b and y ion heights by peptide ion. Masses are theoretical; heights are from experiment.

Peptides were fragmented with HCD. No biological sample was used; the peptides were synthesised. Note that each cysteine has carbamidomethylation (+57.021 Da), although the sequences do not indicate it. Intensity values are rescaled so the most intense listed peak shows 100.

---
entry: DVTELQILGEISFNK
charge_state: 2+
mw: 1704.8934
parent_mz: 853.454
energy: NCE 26
msms:
  - Mz: 147.1128
    RelativeIntensity: 33
    label: "y1"
  - Mz: 261.1557
    RelativeIntensity: 20
    label: "y2"
  - Mz: 408.2242
    RelativeIntensity: 28
    label: "y3"
  - Mz: 445.1929
    RelativeIntensity: 25
    label: "b4"
  - Mz: 495.2562
    RelativeIntensity: 24
    label: "y4"
  - Mz: 558.2770
    RelativeIntensity: 24
    label: "b5"
  - Mz: 608.3402
    RelativeIntensity: 24
    label: "y5"
  - Mz: 686.3356
    RelativeIntensity: 22
    label: "b6"
  - Mz: 794.4043
    RelativeIntensity: 100
    label: "y7"
  - Mz: 799.4196
    RelativeIntensity: 31
    label: "b7"
  - Mz: 907.4883
    RelativeIntensity: 61
    label: "y8"
  - Mz: 912.5037
    RelativeIntensity: 17
    label: "b8"
  - Mz: 1020.5724
    RelativeIntensity: 51
    label: "y9"
  - Mz: 1148.6310
    RelativeIntensity: 35
    label: "y10"
  - Mz: 1261.7151
    RelativeIntensity: 18
    label: "y11"

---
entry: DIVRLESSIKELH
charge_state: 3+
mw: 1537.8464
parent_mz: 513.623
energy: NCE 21
msms:
  - Mz: 156.0768
    RelativeIntensity: 64
    label: "y1"
  - Mz: 229.1183
    RelativeIntensity: 24
    label: "b2"
  - Mz: 263.6528
    RelativeIntensity: 9
    label: "y4 2+"
  - Mz: 269.1608
    RelativeIntensity: 53
    label: "y2"
  - Mz: 320.1949
    RelativeIntensity: 12
    label: "y5 2+"
  - Mz: 363.7109
    RelativeIntensity: 20
    label: "y6 2+"
  - Mz: 398.2034
    RelativeIntensity: 11
    label: "y3"
  - Mz: 407.2269
    RelativeIntensity: 100
    label: "y7 2+"
  - Mz: 526.2984
    RelativeIntensity: 41
    label: "y4"
  - Mz: 606.3408
    RelativeIntensity: 9
    label: "y10 2+"
  - Mz: 635.8537
    RelativeIntensity: 87
    label: "b11 2+"
  - Mz: 639.3824
    RelativeIntensity: 6
    label: "y5"
  - Mz: 655.8750
    RelativeIntensity: 86
    label: "y11 2+"
  - Mz: 692.3958
    RelativeIntensity: 42
    label: "b12 2+"
  - Mz: 726.4145
    RelativeIntensity: 39
    label: "y6"
  - Mz: 813.4465
    RelativeIntensity: 11
    label: "y7"
  - Mz: 900.4785
    RelativeIntensity: 13
    label: "b8"
  - Mz: 1013.5626
    RelativeIntensity: 10
    label: "b9"

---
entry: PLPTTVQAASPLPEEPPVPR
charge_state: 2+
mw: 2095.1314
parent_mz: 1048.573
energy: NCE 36
msms:
  - Mz: 175.1190
    RelativeIntensity: 2
    label: "y1"
  - Mz: 211.1441
    RelativeIntensity: 14
    label: "b2"
  - Mz: 272.1717
    RelativeIntensity: 12
    label: "y2"
  - Mz: 308.1969
    RelativeIntensity: 2
    label: "b3"
  - Mz: 409.2445
    RelativeIntensity: 7
    label: "b4"
  - Mz: 468.2929
    RelativeIntensity: 4
    label: "y4"
  - Mz: 510.2922
    RelativeIntensity: 3
    label: "b5"
  - Mz: 565.3456
    RelativeIntensity: 100
    label: "y5"
  - Mz: 609.3607
    RelativeIntensity: 2
    label: "b6"
  - Mz: 694.3882
    RelativeIntensity: 10
    label: "y6"
  - Mz: 737.4192
    RelativeIntensity: 1
    label: "b7"
  - Mz: 808.4564
    RelativeIntensity: 2
    label: "b8"
  - Mz: 823.4308
    RelativeIntensity: 1
    label: "y7"
  - Mz: 920.4836
    RelativeIntensity: 24
    label: "y8"
  - Mz: 966.5255
    RelativeIntensity: 1
    label: "b10"
  - Mz: 1033.5676
    RelativeIntensity: 4
    label: "y9"
  - Mz: 1130.6205
    RelativeIntensity: 49
    label: "y10"
  - Mz: 1217.6525
    RelativeIntensity: 29
    label: "y11"
  - Mz: 1288.6896
    RelativeIntensity: 31
    label: "y12"
  - Mz: 1359.7267
    RelativeIntensity: 28
    label: "y13"
  - Mz: 1487.7853
    RelativeIntensity: 19
    label: "y14"
  - Mz: 1586.8536
    RelativeIntensity: 9
    label: "y15"
  - Mz: 1687.9014
    RelativeIntensity: 4
    label: "y16"
  - Mz: 1788.9491
    RelativeIntensity: 2
    label: "y17"
  - Mz: 1886.0018
    RelativeIntensity: 3
    label: "y18"

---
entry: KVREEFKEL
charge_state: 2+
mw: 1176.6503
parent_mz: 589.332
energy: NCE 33
msms:
  - Mz: 132.1019
    RelativeIntensity: 7
    label: "y1"
  - Mz: 228.1707
    RelativeIntensity: 2
    label: "b2"
  - Mz: 261.1445
    RelativeIntensity: 6
    label: "y2"
  - Mz: 384.2718
    RelativeIntensity: 5
    label: "b3"
  - Mz: 389.2395
    RelativeIntensity: 9
    label: "y3"
  - Mz: 395.2163
    RelativeIntensity: 3
    label: "b6 2+"
  - Mz: 459.2638
    RelativeIntensity: 67
    label: "b7 2+"
  - Mz: 513.3143
    RelativeIntensity: 6
    label: "b4"
  - Mz: 523.7851
    RelativeIntensity: 100
    label: "b8 2+"
  - Mz: 536.3079
    RelativeIntensity: 3
    label: "y4"
  - Mz: 642.3569
    RelativeIntensity: 34
    label: "b5"
  - Mz: 789.4254
    RelativeIntensity: 52
    label: "b6"
  - Mz: 917.5203
    RelativeIntensity: 63
    label: "b7"
  - Mz: 950.4942
    RelativeIntensity: 6
    label: "y7"
  - Mz: 1046.5629
    RelativeIntensity: 5
    label: "b8"
  - Mz: 1049.5626
    RelativeIntensity: 3
    label: "y8"

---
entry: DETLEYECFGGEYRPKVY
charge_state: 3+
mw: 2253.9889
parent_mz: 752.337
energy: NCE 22
msms:
  - Mz: 182.0812
    RelativeIntensity: 29
    label: "y1"
  - Mz: 245.0768
    RelativeIntensity: 39
    label: "b2"
  - Mz: 346.1245
    RelativeIntensity: 34
    label: "b3"
  - Mz: 459.2086
    RelativeIntensity: 11
    label: "b4"
  - Mz: 534.7773
    RelativeIntensity: 5
    label: "y9 2+"
  - Mz: 588.2512
    RelativeIntensity: 14
    label: "b5"
  - Mz: 608.3115
    RelativeIntensity: 5
    label: "y10 2+"
  - Mz: 688.3268
    RelativeIntensity: 20
    label: "y11 2+"
  - Mz: 834.3798
    RelativeIntensity: 83
    label: "y13 2+"
  - Mz: 898.9011
    RelativeIntensity: 100
    label: "y14 2+"
  - Mz: 955.4431
    RelativeIntensity: 44
    label: "y15 2+"
  - Mz: 1005.9669
    RelativeIntensity: 58
    label: "y16 2+"